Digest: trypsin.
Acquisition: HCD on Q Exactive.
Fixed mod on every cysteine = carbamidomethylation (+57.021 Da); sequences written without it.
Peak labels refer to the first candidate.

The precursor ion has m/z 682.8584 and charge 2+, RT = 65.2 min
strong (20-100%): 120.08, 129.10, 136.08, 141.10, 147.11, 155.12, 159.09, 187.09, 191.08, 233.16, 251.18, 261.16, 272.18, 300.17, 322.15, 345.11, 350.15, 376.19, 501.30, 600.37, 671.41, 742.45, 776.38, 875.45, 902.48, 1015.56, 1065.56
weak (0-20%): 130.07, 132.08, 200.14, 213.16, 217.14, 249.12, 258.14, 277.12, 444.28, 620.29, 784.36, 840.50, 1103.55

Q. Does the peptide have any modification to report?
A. None.

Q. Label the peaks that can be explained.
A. {"147.11": "y1", "444.28": "y4", "501.30": "y5", "600.37": "y6", "671.41": "y7", "742.45": "y8", "902.48": "y9", "1015.56": "y10", "350.15": "b2", "129.10": "y1-H2O", "322.15": "a2", "136.08": "immonium Y", "159.09": "immonium W"}

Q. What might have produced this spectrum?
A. YWLCAAVGPSIK [confident, 99%]

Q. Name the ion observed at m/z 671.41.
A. Ion y7 is the peak at m/z 671.41: the last 7 residues (AVGPSIK), charge 1+.